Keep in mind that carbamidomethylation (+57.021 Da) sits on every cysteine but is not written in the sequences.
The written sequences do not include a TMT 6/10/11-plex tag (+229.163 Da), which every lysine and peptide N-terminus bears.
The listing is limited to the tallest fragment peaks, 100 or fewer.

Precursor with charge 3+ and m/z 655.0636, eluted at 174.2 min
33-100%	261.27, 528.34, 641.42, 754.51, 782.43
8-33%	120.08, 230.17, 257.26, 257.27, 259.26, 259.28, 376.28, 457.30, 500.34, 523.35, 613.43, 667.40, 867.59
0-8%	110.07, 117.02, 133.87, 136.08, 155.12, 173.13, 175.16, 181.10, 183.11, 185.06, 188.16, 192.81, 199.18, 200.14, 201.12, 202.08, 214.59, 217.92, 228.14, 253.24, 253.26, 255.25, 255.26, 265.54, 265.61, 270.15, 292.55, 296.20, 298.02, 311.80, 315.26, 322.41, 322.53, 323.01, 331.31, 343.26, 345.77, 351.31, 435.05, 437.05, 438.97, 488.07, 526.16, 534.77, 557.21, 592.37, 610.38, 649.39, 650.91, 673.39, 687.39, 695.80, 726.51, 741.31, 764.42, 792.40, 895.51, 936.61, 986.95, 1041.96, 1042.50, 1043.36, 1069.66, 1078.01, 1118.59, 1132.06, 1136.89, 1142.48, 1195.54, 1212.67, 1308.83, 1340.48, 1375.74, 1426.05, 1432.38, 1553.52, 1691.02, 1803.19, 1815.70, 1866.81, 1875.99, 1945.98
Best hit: LNAIILSNIDGSFK
Confidence in the match: secure, 99%
Mods: only the fixed ones
Calculated monoisotopic mass: 1962.1556 Da
Intensity explained: 62%
Protein: Uncharacterized protein (MGAL_10B007857, A0A8B6DKJ4)
Protein positions: 431-444
Protein's organism: Mytilus galloprovincialis
Precursor neutral mass: 1962.169 Da
Order not shown by the fragments: S7-N8
Explained peaks: immonium F 120.08; int(LS-CO) 173.13; int(LS-H2O) 183.11; int(NI-CO) 200.14; int(LS) 201.12; int(SN) 202.08; int(NI) 228.14; intact tag 230.17; a1 315.26; b1 343.26; y1 376.28; b2 457.30; a3 500.34; y2 523.35; b3 528.34; y3-H2O 592.37; y3 610.38; a4 613.43; b4 641.42; prec-NH3^3 649.39; y4 667.40; a5 726.51; b5 754.51; y5-H2O 764.42; y5 782.43; b6 867.59; y6 895.51; b7-H2O 936.61

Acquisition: The sample comes from Mytilus galloprovincialis. Digestion of the proteins employed trypsin. Mass spectrometer used: LTQ Orbitrap Elite.